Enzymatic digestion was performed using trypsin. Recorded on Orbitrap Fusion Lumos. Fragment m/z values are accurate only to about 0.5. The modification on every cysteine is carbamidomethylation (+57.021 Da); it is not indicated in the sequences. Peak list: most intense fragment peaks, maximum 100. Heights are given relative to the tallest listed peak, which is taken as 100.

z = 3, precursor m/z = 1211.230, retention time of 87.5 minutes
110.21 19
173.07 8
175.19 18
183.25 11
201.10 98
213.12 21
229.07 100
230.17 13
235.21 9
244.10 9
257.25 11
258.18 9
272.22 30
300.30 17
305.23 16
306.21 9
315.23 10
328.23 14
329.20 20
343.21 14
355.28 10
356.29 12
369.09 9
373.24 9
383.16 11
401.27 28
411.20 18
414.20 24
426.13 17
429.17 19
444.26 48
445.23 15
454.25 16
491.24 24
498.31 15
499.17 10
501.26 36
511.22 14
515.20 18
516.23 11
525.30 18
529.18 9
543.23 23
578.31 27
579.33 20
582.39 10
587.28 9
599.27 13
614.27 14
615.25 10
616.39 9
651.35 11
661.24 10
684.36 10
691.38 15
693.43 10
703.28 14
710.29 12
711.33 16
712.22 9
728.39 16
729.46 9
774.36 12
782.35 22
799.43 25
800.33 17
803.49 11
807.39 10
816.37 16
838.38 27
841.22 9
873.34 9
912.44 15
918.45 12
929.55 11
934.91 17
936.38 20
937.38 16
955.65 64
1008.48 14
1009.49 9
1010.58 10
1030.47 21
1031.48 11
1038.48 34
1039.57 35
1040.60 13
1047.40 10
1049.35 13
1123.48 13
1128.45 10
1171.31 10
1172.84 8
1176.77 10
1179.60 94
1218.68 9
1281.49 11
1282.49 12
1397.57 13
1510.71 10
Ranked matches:
  DLVPDSESYQEIFAQPHATDENDTLLSDTQPR, 0.90
PTMs: none
Chemical formula: C155H235N41O60
Calculated mass: 3630.6598 Da
Cleavages seen: 10 of 31
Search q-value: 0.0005
Measured neutral mass: 3630.668 Da
Stretches of unproven order: D1-L2, P4-Q15, P16-D23, S27-D28, T29-Q30
Marked peaks: immonium H (110.21), y_1 (175.19), a_2 (201.10), b_2 (229.07), y_2 (272.22), b_3 (328.23), y_3-NH3 (383.16), y_4 (501.26), y_6 (703.28), y_7 (816.37), y_8-NH3 (912.44), y_8 (929.55), y_17²⁺ (955.65), y_9 (1030.47), y_9+i (1031.48), y_20²⁺ or y_10-NH3 (1128.45)